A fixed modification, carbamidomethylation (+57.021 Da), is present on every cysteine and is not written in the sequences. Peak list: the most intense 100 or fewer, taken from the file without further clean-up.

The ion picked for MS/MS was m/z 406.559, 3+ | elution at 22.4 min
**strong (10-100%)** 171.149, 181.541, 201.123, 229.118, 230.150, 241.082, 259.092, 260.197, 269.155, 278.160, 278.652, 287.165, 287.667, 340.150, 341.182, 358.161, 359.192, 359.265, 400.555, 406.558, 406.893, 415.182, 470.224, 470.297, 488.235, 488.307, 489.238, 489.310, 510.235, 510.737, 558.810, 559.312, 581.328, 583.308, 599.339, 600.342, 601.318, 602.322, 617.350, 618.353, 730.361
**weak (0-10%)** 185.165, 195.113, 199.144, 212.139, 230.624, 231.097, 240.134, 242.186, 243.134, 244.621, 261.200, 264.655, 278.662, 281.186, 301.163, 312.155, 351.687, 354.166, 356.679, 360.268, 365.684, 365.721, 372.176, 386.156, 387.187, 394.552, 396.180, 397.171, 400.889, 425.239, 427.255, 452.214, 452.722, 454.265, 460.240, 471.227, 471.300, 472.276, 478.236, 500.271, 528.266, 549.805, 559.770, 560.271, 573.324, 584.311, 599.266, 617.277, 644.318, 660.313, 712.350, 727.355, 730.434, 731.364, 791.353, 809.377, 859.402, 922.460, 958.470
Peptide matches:
  TKEELEEVIK: 0.99
PTMs: none
Elemental formula: C53H92N12O20
Theoretical neutral mass: 1216.6551 Da
Backbone bonds with an ion: 8 of 9
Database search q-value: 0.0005
Organism: Homo sapiens
Observed mass: 1216.655 Da
Peptide ends: one end was not made by the enzyme
Assignments:
* 201.123 = EV-CO internal
* 212.139 = b2-H2O
* 229.118 = EV internal
* 230.150 = b2
* 231.097 = EE-CO internal
* 241.082 = EE-H2O internal
* 242.186 = y2-H2O
* 243.134 = EL internal
* 244.621 = b4 2+
* 259.092 = EE internal
* 260.197 = y2
* 261.200 = y2 isotope
* 287.165 = y7 3+
* 301.163 = b5 2+
* 340.150 = EEV-H2O internal
* 341.182 = b3-H2O
* 354.166 = EEL-H2O internal
* 356.679 = b6-H2O 2+
* 358.161 = EEV internal
* 359.192 = b3
* 359.265 = y3
* 360.268 = y3 isotope
* 365.684 = b6 2+
* 365.721 = y6 2+
* 372.176 = EEL internal
* 387.187 = KEE internal
* 400.555 = p-H2O 3+
* 400.889 = p-H2O 3+ isotope
* 406.558 = p 3+
* 406.893 = p 3+ isotope
* 460.240 = a4
* 470.224 = b4-H2O
* 470.297 = y4-H2O
* 471.227 = b4-H2O isotope
* 471.300 = y4-H2O isotope
* 488.235 = b4
* 488.307 = y4
* 489.238 = b4 isotope
* 489.310 = y4 isotope
* 500.271 = KEEL internal
* 549.805 = y9-H2O 2+
* 558.810 = y9 2+
* 559.312 = y9 2+ isotope
* 573.324 = a5
* 583.308 = b5-H2O
* 584.311 = b5-H2O isotope
* 599.339 = y5-H2O
* 600.342 = y5-H2O isotope
* 601.318 = b5
* 602.322 = b5 isotope
* 617.350 = y5
* 618.353 = y5 isotope
* 712.350 = b6-H2O
* 730.361 = b6
* 730.434 = y6
* 731.364 = b6 isotope
* 859.402 = b7
* 958.470 = b8

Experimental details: Taxon: Homo sapiens. Experimental condition: treatment: in situ SDA crosslinking with UV; fraction: SEC fraction 10. Proteolysis was carried out with trypsin. The mass spectrometer used for acquisition was Orbitrap Eclipse.